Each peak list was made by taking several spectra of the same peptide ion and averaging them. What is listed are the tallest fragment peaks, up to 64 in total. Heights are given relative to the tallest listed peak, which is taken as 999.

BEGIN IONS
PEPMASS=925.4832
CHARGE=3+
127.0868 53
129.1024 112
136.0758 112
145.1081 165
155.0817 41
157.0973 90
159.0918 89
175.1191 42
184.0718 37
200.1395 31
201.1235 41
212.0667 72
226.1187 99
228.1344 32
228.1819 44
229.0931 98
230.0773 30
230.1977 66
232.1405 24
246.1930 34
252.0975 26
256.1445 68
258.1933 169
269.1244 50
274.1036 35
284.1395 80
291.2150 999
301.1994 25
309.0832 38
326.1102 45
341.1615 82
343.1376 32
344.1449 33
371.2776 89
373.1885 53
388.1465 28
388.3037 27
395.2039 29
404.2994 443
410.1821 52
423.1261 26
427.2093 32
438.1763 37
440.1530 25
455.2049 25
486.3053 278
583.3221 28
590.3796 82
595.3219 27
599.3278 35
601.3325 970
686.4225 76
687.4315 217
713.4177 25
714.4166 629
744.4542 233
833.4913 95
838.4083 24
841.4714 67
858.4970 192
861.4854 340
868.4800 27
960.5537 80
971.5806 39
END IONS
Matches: {"[+144.1021]-LIDDLFVTGDNNNNNINGPWIK[+144.1021]": "99%"}
Modifications: an iTRAQ 4-plex tag on the N-terminus and an iTRAQ 4-plex tag on K22
Molecular formula: C118[13C]6H192N32[15N]2O38
Theoretical neutral mass: 2773.4279 Da
Order not shown by the fragments: T8-N15
Fragment ions:
127.0868	internal GP-CO
145.1081	cleaved tag
155.0817	internal GP
159.0918	imm(W)
200.1395	internal NI-CO
201.1235	internal VT
228.1344	internal NI
229.0931	internal NN
230.0773	internal DN
230.1977	a1
256.1445	internal PW-CO
258.1933	b1
269.1244	internal NGP
274.1036	internal TGD
284.1395	internal PW
291.2150	y1
341.1615	internal GPW
343.1376	internal NNN
344.1449	internal IDD
371.2776	b2
388.1465	internal TGDN
404.2994	y2
455.2049	internal NGPW
486.3053	b3
583.3221	b4-H2O
590.3796	y3
601.3325	b4
686.4225	a5
687.4315	y4
714.4166	b5
744.4542	y5
833.4913	a6
841.4714	y6-NH3
858.4970	y6
861.4854	b6
960.5537	b7
971.5806	y7

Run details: The origin of the sample is Plasmodium falciparum. The technique used to fragment the peptides was HCD.